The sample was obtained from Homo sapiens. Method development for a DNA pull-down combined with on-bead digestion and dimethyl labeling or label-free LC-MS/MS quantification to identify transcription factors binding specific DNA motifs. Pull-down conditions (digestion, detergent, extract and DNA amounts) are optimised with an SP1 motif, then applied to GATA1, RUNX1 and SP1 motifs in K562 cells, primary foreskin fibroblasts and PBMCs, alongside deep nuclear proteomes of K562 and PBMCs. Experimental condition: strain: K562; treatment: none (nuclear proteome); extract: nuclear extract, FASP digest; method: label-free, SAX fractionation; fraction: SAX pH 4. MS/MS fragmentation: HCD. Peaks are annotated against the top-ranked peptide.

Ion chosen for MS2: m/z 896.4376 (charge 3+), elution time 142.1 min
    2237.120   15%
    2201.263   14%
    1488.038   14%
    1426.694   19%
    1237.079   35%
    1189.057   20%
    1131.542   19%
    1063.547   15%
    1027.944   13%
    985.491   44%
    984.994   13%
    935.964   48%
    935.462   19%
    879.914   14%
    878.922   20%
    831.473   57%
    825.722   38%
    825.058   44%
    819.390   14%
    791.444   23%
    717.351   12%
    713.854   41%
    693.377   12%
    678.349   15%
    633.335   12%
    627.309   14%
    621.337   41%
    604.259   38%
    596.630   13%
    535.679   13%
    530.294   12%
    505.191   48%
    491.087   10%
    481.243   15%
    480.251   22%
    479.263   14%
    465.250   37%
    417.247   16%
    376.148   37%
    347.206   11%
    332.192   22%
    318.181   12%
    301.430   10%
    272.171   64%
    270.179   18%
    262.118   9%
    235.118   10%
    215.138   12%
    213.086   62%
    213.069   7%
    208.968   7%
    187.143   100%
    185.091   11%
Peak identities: 332.192 y3 +GQK | 479.263 y4 +F | 621.337 y6 +AA | 831.473 y8 +PI | 1063.547 y10 +TM | 1426.694 y13 +PHE | 713.854 y13++ | 878.922 y16++ +SNE | 935.462 y17++ +L | 984.994 y18++ +V | 1237.079 y22++ | 825.058 y22+++ | 215.138 b2 +TI | 187.143 a2 | 376.148 internal-PDY | 505.191 internal-PDYE | 604.259 internal-PDYEV
Top hit: TIPDYEVLSNEPHETMPIAAFGQK
How sure: 90%
Molecular formula: C120H183N29O39S | Calculated mass: 2686.2949 Da | Error: -1.4 ppm | Share of listed intensity explained: 45% | Bond coverage: 10 of 23 | Measured neutral mass: 2686.291 Da | Order not fixed by the main ion series: T1-I2, P3-E6, S9-E11, P12-E14, T15-M16, P17-I18, G22-K24